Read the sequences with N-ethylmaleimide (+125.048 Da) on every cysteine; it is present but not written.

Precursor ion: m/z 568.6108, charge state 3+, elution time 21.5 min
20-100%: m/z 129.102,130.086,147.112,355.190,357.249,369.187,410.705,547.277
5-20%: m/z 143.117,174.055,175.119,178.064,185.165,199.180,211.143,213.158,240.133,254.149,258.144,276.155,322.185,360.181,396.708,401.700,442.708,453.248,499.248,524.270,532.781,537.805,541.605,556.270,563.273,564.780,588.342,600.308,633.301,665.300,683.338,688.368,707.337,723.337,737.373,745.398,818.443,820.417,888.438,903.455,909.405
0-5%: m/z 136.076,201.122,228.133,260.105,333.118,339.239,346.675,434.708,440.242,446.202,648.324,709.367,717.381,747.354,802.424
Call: RKEGEHM[Oxidation]INW[Dioxidation]VEK
Chance of being right: 0.90
Calculated mass: 1702.8097 Da; Error: +0.5 ppm; Share of listed intensity explained: 42%; Backbone bonds with an ion: 8 of 12; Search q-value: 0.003; Order taken from the database: R1-E5
Peak identities: 147.112 y1; 276.155 y2; 707.337 y5; 820.417 y6; 410.705 y6²⁺; 600.308 b5; 737.373 b6; 369.187 b6²⁺; 442.708 b7²⁺; 499.248 b8²⁺; 556.270 b9²⁺; 665.300 b10²⁺; 129.102 y1-H2O; 130.086 y1-NH3; 258.144 y2-H2O; 903.455 y7-CH4SO; 453.248 b4-H2O; 360.181 b6-H2O²⁺; 709.367 a6; 547.277 precursor-CH4SO³⁺; 446.202 INW[Dioxidation] internal

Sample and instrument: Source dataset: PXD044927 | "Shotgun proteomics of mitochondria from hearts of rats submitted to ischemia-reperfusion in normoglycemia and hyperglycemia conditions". The sample originates from Rattus norvegicus. Experimental condition: material: cardiac mitochondria; treatment: ex vivo ischemia-reperfusion; medium: hyperglycemic Krebs-Henseleit buffer. The peptides come from proteins digested with trypsin. Instrument for these spectra: Q Exactive HF.